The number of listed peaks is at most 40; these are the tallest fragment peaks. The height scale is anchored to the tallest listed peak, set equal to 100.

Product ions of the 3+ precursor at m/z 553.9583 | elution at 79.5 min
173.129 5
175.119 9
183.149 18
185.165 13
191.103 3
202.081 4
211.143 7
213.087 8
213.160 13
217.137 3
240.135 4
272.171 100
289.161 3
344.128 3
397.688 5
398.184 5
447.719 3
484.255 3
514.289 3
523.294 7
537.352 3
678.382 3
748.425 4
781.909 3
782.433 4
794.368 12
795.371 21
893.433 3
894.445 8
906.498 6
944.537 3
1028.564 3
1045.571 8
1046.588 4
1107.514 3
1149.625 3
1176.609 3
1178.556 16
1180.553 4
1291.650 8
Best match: PLAVRPFYTMPDPR
Reliability: almost certain
PTMs: none
Explained intensity: 53%
Neutral mass: 1658.853 Da
Cleavage: one end was not made by the enzyme
Order taken from the database: A3-R5, P6-Y8, P11-D12
Peak labels:
173.129 5 ?
175.119 9 y1
183.149 18 a2
185.165 13 ?
191.103 3 ?
202.081 4 ?
211.143 7 b2
213.087 8 internal-PD
213.160 13 ?
217.137 3 ?
240.135 4 ?
272.171 100 y2
289.161 3 ?
344.128 3 internal-MPD
397.688 5 ?
398.184 5 ?
447.719 3 ?
484.255 3 y4
514.289 3 b9-H2O++
523.294 7 b9++
537.352 3 b5
678.382 3 ?
748.425 4 ?
781.909 3 y13++
782.433 4 ?
794.368 12 ?
795.371 21 ?
893.433 3 ?
894.445 8 ?
906.498 6 ?
944.537 3 b8
1028.564 3 b9-NH3
1045.571 8 b9
1046.588 4 ?
1107.514 3 ?
1149.625 3 ?
1176.609 3 b10
1178.556 16 ?
1180.553 4 ?
1291.650 8 ?

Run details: Taxon: Cricetulus griseus. Sample conditions: strain: CHO-K1 (monoclonal antibody producing); material: cells; medium: SFM-II; treatment: temperature shift to 31 °C. For digestion, trypsin was used. The mass spectrometer used was Orbitrap Eclipse, with HCD as the fragmentation method.